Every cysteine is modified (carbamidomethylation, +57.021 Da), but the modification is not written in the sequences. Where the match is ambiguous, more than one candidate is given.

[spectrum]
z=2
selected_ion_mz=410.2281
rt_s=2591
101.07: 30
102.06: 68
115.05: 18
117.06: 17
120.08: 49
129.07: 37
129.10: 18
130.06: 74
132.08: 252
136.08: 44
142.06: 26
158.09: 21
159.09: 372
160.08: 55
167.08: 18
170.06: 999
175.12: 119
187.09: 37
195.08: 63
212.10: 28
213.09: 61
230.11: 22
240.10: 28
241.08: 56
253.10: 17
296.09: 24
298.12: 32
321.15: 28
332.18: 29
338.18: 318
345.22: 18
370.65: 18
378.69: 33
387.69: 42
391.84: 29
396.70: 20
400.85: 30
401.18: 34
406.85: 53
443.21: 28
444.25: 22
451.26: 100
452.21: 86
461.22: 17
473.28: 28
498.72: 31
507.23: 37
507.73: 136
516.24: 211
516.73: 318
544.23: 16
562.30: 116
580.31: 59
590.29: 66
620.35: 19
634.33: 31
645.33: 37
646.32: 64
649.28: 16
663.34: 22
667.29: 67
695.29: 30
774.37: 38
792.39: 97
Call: AGAFQGLR
Confidence: favoured
Lower-ranked matches: none close
Ion assignments: a2 = 101.07 | imm. F = 120.08 | b2 = 129.07 | y1-17 = 158.09 | y1 = 175.12 | y3 = 345.22 | y4 = 473.28 | y5 = 620.35 | b7 = 645.33

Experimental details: Organism(s): Homo sapiens. Conditions of this sample: material: blood plasma; clinical group: intubated premature infant with lung injury. Enzyme used for proteolysis: trypsin. Mass spectrometer Q Exactive, fragmentation HCD.